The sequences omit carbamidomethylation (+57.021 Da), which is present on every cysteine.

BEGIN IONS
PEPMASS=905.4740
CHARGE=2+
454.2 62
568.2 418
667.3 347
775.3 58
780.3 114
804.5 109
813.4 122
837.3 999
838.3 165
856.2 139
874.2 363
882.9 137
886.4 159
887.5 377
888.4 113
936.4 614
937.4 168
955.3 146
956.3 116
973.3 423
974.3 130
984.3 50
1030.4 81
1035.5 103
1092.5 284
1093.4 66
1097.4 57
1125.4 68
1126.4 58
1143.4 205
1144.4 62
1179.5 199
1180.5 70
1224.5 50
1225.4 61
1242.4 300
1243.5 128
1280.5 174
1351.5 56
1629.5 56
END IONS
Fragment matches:
* 454.2 = y3
* 568.2 = y4
* 667.3 = y5
* 780.3 = y6
* 837.3 = y7
* 936.4 = y8
* 1035.5 = y9
* 1092.5 = y10
* 1179.5 = y11
* 1280.5 = y12
* 1351.5 = y13
* 813.4 = y15^2
* 775.3 = b8
* 874.2 = b9
* 973.3 = b10
* 1030.4 = b11
* 1143.4 = b12
* 1242.4 = b13
* 1629.5 = b16
* 804.5 = y15-H2O^2
* 856.2 = b9-H2O
* 955.3 = b10-H2O
* 1125.4 = b12-H2O
* 1224.5 = b13-H2O
* 1225.4 = b13-NH3
* 838.3 = y7 M+1
* 937.4 = y8 M+1
* 974.3 = b10 M+1
* 1093.4 = y10 M+1
* 1144.4 = b12 M+1
* 1180.5 = y11 M+1
* 1243.5 = b13 M+1
Possible peptides:
* AINCATSGVVGLVNCLR[Label:13C(6)] 0.99
Theoretical neutral mass: 1808.9333 Da; Cleavages seen: 13 of 16; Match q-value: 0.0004; Protein match: Fatty acid synthase (FASN, P49327); Residues: 1445-1461; Taxon: Homo sapiens; Order taken from the database: A1-I2, N3-C4, C15-L16

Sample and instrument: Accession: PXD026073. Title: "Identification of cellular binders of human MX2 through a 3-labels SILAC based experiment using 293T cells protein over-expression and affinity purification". Sample: Homo sapiens. Recorded for this sample: strain: 293T; material: cell lysate; extract: streptavidin affinity purification. Enzyme: trypsin. For these measurements the instrument was LTQ Orbitrap Velos. Fragment masses are of low resolution, good to about 0.5 m/z.